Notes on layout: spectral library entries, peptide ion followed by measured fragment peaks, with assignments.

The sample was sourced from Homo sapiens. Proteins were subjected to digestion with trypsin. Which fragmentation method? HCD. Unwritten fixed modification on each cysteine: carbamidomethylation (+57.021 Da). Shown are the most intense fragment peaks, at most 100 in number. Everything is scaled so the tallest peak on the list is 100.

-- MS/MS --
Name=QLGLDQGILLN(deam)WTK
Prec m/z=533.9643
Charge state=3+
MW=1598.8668
(111.70,4),
(120.08,8),
(123.08,3),
(125.43,3),
(126.42,3),
(129.07,7),
(129.10,21) (y1-H2O),
(130.07,5),
(130.09,7) (y1-NH3),
(133.06,4),
(134.90,4),
(136.08,6),
(143.12,35) (int LG-CO),
(147.11,21) (y1),
(149.05,11),
(157.82,4),
(158.09,8),
(159.09,9) (imm. W),
(169.06,4),
(169.23,4),
(171.11,5) (int LG),
(174.06,6),
(175.12,29),
(197.13,13),
(199.18,37) (int IL-CO),
(212.14,5),
(214.16,9) (a2),
(214.30,5),
(221.08,49),
(225.04,22),
(225.12,5) (b2-NH3),
(226.08,6),
(227.18,5) (int IL),
(229.12,7),
(230.15,9) (y2-H2O),
(239.10,36),
(242.15,6) (b2),
(242.99,4),
(244.09,9) (int DQ),
(245.89,4),
(248.16,50) (y2),
(274.12,9),
(281.05,6),
(286.14,12) (int GLD),
(297.12,6),
(299.06,13),
(299.17,8) (b3),
(308.16,5),
(310.22,7),
(316.49,6),
(333.32,5),
(358.11,8),
(362.74,5),
(367.23,10),
(369.18,7),
(394.25,6) (b4-H2O),
(395.23,8) (b4-NH3),
(412.25,6) (b4),
(414.20,9) (int GLDQ),
(434.24,70) (y3),
(498.24,6),
(506.26,8),
(509.27,32) (b5-H2O),
(527.29,8) (b5),
(549.27,100) (y4),
(576.31,24),
(662.35,63) (y5),
(694.35,36) (b7-H2O),
(695.34,36) (b7-NH3),
(712.36,26) (b7),
(775.44,55) (y6),
(807.43,9) (b8-H2O),
(1004.71,7),
(1259.98,7)
Match confidence: 0.99